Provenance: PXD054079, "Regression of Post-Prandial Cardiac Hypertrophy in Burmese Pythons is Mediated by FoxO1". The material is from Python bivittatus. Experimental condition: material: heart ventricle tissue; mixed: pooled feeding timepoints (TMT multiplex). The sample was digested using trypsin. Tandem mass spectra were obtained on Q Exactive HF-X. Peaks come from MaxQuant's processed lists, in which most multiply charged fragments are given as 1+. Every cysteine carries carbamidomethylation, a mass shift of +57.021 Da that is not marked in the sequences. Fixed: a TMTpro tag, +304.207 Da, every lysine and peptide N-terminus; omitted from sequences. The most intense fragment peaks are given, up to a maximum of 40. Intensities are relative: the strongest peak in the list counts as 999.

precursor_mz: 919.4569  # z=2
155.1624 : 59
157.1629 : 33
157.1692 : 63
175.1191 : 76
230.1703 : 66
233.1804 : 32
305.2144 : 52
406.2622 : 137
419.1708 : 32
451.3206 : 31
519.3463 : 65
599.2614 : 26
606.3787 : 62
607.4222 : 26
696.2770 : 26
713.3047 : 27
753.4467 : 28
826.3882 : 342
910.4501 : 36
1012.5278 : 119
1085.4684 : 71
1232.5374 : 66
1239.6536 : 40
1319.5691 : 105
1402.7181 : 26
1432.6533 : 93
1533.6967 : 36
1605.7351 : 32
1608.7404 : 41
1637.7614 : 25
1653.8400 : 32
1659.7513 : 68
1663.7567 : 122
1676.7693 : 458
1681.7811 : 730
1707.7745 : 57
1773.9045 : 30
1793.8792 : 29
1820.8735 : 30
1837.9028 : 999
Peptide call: TLSFGSDLNYCTR (99%)
Modified residues: only the fixed ones
Elemental formula: C73[13C]7H125N19[15N]2O26S
Matched intensity: 55%
Bonds covered: 9 of 12
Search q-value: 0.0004
Protein: Eukaryotic translation initiation factor 3 subunit A (EIF3A, A0A9F2Q4L5)
Protein's organism: Python bivittatus
Observed mass: 1836.899 Da
Peaks accounted for:
mz,ion
175.12,y_1
599.26,y_4
713.30,y_5
826.39,y_6
1085.47,y_9
1232.54,y_10
1319.57,y_11
1432.65,y_12
406.26,b_1
519.35,b_2
606.38,b_3
753.45,b_4
1012.53,b_7
1239.65,b_9
1402.72,b_10
419.17,y_3-NH3
696.28,y_5-NH3
910.45,p-H2O 2+
1837.90,p
305.21,tag ion